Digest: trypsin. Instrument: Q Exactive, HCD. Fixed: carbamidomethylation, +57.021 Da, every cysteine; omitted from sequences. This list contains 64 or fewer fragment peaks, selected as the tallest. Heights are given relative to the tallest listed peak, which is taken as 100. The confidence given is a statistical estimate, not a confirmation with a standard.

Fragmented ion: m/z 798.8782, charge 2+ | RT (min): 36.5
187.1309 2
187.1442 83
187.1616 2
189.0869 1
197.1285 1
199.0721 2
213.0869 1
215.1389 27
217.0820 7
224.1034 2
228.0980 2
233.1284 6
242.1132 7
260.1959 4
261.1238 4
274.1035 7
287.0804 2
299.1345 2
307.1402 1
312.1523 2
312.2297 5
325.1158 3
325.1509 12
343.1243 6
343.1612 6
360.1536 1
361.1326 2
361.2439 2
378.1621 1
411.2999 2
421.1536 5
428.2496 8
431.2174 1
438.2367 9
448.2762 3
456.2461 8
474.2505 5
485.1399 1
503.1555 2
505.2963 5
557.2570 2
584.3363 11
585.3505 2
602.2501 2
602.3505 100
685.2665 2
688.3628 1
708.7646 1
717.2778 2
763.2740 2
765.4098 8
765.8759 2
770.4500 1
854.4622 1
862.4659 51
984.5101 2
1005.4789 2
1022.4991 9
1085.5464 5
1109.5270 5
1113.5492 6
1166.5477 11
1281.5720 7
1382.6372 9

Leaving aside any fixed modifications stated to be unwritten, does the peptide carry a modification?
No, none.

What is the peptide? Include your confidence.
TLTDGSCPYPGSTLK
Estimated confidence: high

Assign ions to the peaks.
187.1442 → a2
189.0869 → int(ST)
197.1285 → b2-H2O
199.0721 → int(TD-H2O)
215.1389 → b2
217.0820 → int(TD)
224.1034 → int(PGS-H2O)
233.1284 → int(PY-CO)
242.1132 → int(PGS)
260.1959 → y2
261.1238 → int(PY)
274.1035 → int(TDG)
343.1612 → int(PGST)
361.1326 → int(TDGS)
361.2439 → y3
421.1536 → int(CPY)
431.2174 → b4
448.2762 → y4
456.2461 → int(PGSTL)
505.2963 → y5
557.2570 → b6-H2O
584.3363 → y6-H2O
602.3505 → y6
765.4098 → y7
862.4659 → y8
1005.4789 → y9-NH3
1022.4991 → y9
1109.5270 → y10
1166.5477 → y11
1281.5720 → y12
1382.6372 → y13